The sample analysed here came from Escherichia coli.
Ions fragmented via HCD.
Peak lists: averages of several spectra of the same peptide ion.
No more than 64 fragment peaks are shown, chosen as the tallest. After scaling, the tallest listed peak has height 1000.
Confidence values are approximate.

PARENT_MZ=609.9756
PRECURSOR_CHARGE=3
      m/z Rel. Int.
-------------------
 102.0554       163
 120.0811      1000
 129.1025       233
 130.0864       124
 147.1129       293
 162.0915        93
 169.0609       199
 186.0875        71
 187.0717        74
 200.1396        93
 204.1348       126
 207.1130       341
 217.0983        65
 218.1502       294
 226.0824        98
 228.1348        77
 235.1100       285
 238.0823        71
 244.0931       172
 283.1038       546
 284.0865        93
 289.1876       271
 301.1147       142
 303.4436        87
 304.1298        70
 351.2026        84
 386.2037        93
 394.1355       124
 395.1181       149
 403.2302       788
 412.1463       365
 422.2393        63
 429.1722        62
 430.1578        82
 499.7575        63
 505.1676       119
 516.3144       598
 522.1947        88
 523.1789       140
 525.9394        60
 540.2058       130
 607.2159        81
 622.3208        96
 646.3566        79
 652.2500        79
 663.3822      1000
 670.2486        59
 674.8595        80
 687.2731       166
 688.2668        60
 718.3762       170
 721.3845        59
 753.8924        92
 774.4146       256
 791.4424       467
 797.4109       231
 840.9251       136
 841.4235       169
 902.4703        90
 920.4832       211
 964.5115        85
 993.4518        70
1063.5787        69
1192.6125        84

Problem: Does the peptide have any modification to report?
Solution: No modification to report.

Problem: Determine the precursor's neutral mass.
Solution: 1826.905 Da, i.e. (m/z − 1.00728) × 3.

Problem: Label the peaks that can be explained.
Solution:
147.1129,y1 +K
204.1348,y2 +G
351.2026,y3 +F
422.2393,y4 +A
622.3208,y6 +AE
721.3845,y7 +V
964.5115,y9 +DK
1063.5787,y10 +V
1192.6125,y11 +E
674.8595,y13 2+ +GV
718.3762,y14 2+ +S
753.8924,y15 2+ +A
797.4109,y16 2+ +S
840.9251,y17 2+ +S
235.1100,b2 +FS
129.1025,y1-H2O
130.0864,y1-NH3
217.0983,b2-H2O
304.1298,b3-H2O
207.1130,a2
102.0554,E immonium
120.0811,F immonium
841.4235,y17 2+ iso1

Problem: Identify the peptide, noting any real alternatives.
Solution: FSSASGVEVDKVAEAFGK (secure)

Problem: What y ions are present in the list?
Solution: y1, y2, y3, y4, y6, y7, y9, y10, y11, y13, y14, y15, y16 and y17.

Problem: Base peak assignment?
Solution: For m/z 120.0811, the assignment is F immonium: the immonium ion of phenylalanine.

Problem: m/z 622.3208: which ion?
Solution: m/z 622.3208 is identified as y6, representing the last 6 residues (AEAFGK), charge 1+.

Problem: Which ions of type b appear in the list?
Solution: b2.